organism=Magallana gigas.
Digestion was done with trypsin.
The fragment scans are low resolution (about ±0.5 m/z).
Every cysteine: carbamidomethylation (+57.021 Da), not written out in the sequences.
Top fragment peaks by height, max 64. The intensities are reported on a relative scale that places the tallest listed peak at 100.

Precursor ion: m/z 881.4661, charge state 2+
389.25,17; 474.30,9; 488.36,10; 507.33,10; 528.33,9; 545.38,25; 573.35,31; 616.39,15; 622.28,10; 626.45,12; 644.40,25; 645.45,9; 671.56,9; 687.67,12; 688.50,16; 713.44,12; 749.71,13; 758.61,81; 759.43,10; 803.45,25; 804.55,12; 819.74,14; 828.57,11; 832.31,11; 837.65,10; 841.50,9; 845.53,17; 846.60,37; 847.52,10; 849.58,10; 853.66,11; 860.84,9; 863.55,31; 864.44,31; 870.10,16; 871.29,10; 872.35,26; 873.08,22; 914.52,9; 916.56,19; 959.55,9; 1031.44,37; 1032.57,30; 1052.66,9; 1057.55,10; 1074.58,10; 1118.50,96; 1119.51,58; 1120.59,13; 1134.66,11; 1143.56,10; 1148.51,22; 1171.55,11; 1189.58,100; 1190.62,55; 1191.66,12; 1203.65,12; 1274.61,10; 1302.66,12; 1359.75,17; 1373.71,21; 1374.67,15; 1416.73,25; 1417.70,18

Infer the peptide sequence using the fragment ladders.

Precursor m/z 881.4661, charge 2+, neutral mass 1760.918 Da.

y series, C-terminal residue first, counted from water plus a proton (19.018):
y ion 389.25: +370.23 = a gap, not read here
y ion 488.36: +99.11 = V
y ion 688.50: +200.14 = possibly A + E, or L/I + S, or T + V (order not shown)
y ion 803.45: +114.95 = D
y ion 916.56: +113.11 = L/I
y ion 1031.44: +114.88 = D
y ion 1118.50: +87.06 = S
y ion 1189.58: +71.08 = A
y ion 1302.66: +113.08 = L/I
y ion 1359.75: +57.09 = G
y ion 1416.73: +56.98 = G
The last y ion falls 345.19 short of MH+, which corresponds to a gap, not read here

b ladder, starting at 1.007 for a proton, read from the N-terminus:
b ion 573.35: +572.34 = a gap, not read here
b ion 644.40: +71.05 = A
b ion 846.60: +202.20 = possibly A + M, or D + S, or T + T (order not shown)
b ion 959.55: +112.95 = L/I
b ion 1074.58: +115.03 = D
b ion 1203.65: +129.07 = E
b ion 1274.61: +70.96 = A
b ion 1373.71: +99.10 = V
Last b -> MH+ - H2O (whole peptide): 370.20 = a gap, not read here

So far the sequence reads {345.19}GGLASDLDEAV{370.23}, with masses in place of the unread parts. Each L may be isoleucine.

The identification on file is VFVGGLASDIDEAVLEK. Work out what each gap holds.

The gap of 345.19 is VFV, calculated 345.205.
The gap of 370.23 is LEK, calculated 370.222.
Its calculated mass is 1760.920 Da, and the precursor gives 1760.918.

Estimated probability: 0.99
Explained peaks:
y3: 389.25
y4: 488.36
a6: 545.38
b6: 573.35
a7: 616.39
b7-H2O: 626.45
b7: 644.40
b7 isotope: 645.45
y6: 688.50
b8-H2O: 713.44
y15^2+: 758.61
y7: 803.45
y7 isotope: 804.55
b9: 846.60
b9 isotope: 847.52
precursor-H2O^2+: 872.35
y8: 916.56
b10: 959.55
y9: 1031.44
y9 isotope: 1032.57
b11: 1074.58
y10: 1118.50
y10 isotope: 1119.51
y11-H2O: 1171.55
y11: 1189.58
y11 isotope: 1190.62
b12: 1203.65
b13: 1274.61
y12: 1302.66
y13: 1359.75
b14: 1373.71
b14 isotope: 1374.67
y14: 1416.73
y14 isotope: 1417.70